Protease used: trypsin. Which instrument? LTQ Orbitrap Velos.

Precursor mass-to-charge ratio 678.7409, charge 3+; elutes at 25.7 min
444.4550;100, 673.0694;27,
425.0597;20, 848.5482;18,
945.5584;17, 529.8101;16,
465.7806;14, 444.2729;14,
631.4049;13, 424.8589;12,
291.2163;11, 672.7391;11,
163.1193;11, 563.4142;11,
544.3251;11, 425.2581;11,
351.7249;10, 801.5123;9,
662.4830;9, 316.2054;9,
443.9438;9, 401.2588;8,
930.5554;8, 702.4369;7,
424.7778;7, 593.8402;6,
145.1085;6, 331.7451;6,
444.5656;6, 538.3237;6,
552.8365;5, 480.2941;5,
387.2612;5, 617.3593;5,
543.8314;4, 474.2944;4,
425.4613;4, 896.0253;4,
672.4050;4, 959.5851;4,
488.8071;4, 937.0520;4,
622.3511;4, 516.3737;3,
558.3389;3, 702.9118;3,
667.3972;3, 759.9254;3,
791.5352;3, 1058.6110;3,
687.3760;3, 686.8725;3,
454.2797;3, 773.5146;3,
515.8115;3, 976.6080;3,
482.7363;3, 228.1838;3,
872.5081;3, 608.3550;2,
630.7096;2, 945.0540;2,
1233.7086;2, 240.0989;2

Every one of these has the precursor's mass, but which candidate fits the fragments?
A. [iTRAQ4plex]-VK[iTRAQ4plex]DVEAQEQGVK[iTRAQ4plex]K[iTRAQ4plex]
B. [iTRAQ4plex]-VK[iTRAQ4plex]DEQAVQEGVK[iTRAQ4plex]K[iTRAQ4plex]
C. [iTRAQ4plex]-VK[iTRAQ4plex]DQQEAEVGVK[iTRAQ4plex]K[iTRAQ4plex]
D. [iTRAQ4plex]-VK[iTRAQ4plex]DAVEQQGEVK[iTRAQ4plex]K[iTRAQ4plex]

It is D, [iTRAQ4plex]-VK[iTRAQ4plex]DAVEQQGEVK[iTRAQ4plex]K[iTRAQ4plex].

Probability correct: 99%
Fragment assignments:
145.1085 whole tag
291.2163 y1
316.2054 b3++
331.7451 y3++
351.7249 b4++
387.2612 y4-H2O++
401.2588 b5++
424.7778 y5++
465.7806 b6++
480.2941 y6-NH3++
488.8071 y6++
516.3737 b2
529.8101 b7++
543.8314 y7-H2O++
544.3251 y7-NH3++
552.8365 y7++
558.3389 int. K[iTRAQ4plex]DAV
563.4142 y2
593.8402 b8++
608.3550 y8-H2O++
617.3593 y8++
622.3511 b9++
631.4049 b3
662.4830 y3
672.7391 prec-H2O+++
673.0694 prec-NH3+++
686.8725 b10++
687.3760 b10++ 13C
702.4369 b4
759.9254 y11++
773.5146 y4-H2O
801.5123 b5
848.5482 y5
872.5081 b12++
896.0253 y12++
930.5554 b6
959.5851 y6-NH3
976.6080 y6
1058.6110 b7
1233.7086 y8